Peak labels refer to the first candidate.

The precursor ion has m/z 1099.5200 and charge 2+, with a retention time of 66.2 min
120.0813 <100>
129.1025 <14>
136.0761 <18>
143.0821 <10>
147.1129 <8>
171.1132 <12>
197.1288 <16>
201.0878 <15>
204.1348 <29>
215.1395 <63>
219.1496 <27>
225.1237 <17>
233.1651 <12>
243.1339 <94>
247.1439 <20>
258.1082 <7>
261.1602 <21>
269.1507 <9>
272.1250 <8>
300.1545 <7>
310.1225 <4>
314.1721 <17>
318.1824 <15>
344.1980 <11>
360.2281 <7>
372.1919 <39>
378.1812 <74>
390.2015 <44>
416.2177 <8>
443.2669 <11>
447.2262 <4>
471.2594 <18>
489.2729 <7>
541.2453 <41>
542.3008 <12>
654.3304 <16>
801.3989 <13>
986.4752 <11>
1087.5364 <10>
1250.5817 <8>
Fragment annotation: 120.08 = F immonium; 243.13 = b2; 378.18 = y3; 215.14 = a2; 390.20 = b3; 541.25 = y4; 372.19 = b3-18; 204.13 = y2; 219.15 = int(FV-28); 261.16 = int(LF); 247.14 = int(FV); 136.08 = Y immonium; 471.26 = b4-18; 225.12 = b2-18; 654.33 = y5; 318.18 = int(FVA); 201.09 = int(AE); 129.10 = y1-18; 801.40 = y6; 171.11 = int(VA); 542.30 = b5-18; 233.17 = int(LF-28); 986.48 = y8; 1087.54 = y9; 143.08 = int(AA); 272.13 = int(AAE); 147.11 = y1; 1250.58 = y10; 360.23 = int(LFV); 258.11 = int(AEG); 489.27 = b4
Candidate: ELFVAAEGMYTGQFLYC(+71.04)GK
P(correct): 90%
Error: +1.4 ppm
Share of listed intensity explained: 90%
Bonds covered: 12 of 18
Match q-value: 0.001
Precursor neutral mass: 2197.025 Da
Stretches of unproven order: E1-L2, A5-M9, G12-Q13

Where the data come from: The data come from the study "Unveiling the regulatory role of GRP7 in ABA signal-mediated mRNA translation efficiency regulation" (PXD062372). The specimen is from Arabidopsis thaliana. Anti-FLAG immunoprecipitation from three-day-old seedlings; elution in SDS buffer, Coomassie gel, in-gel DTT reduction, iodoacetamide alkylation, trypsin digestion, acetonitrile peptide extraction; nanoLC-MS/MS on Q Exactive. Sample conditions: material: seedlings, 3 days old; strain: Col-0; genotype: pACTIN2::FLAG-eL18y transgenic; extract: anti-FLAG immunoprecipitate; method: in-gel digest, nanoLC-MS/MS Q Exactive. Cleaved with trypsin. Fragmentation was carried out by HCD.